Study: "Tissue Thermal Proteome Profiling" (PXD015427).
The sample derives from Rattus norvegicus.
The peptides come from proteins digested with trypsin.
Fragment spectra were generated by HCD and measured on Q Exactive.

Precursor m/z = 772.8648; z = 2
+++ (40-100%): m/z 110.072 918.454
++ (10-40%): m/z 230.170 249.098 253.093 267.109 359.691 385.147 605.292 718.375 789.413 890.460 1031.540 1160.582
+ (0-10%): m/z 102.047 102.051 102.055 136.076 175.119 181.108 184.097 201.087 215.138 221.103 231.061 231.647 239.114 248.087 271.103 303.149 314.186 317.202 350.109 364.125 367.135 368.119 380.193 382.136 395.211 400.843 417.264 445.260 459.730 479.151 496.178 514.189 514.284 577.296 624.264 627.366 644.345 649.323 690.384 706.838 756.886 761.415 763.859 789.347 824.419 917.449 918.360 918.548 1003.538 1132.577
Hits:
* (tmt)-SQC(cam)LAEIEHDN (confidence 99%)
Intensity explained: 85%; Bond coverage: 10 of 10; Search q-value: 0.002; Protein's organism: Rattus norvegicus; Order not fixed by the main ion series: none
Annotation: 110.072: imm(H) | 918.454: b_6 | 789.413: b_5 | 1160.582: b_8 | 253.093: int HD | 1031.540: b_7 | 718.375: b_4 | 385.147: y_3 | 605.292: b_3 | 267.109: int EH | 890.460: a_6 | 230.170: whole tag | 249.098: int EH-H2O | 102.055: imm(E) | 382.136: int EHD | 690.384: a_4 | 317.202: b_1 | 364.125: int EHD-H2O | 445.260: b_2 | 514.189: y_4 | 577.296: a_3 | 368.119: y_3-NH3 | 1003.538: a_7 | 706.838: b_10²⁺ | 649.323: b_9²⁺ | 367.135: y_3-H2O | 201.087: int AE | 496.178: y_4-H2O | 380.193: int IEH | 761.415: a_5 | 417.264: a_2 | 248.087: y_2 | 239.114: int EH-CO | 763.859: precursor-H2O²⁺ | 231.061: y_2-NH3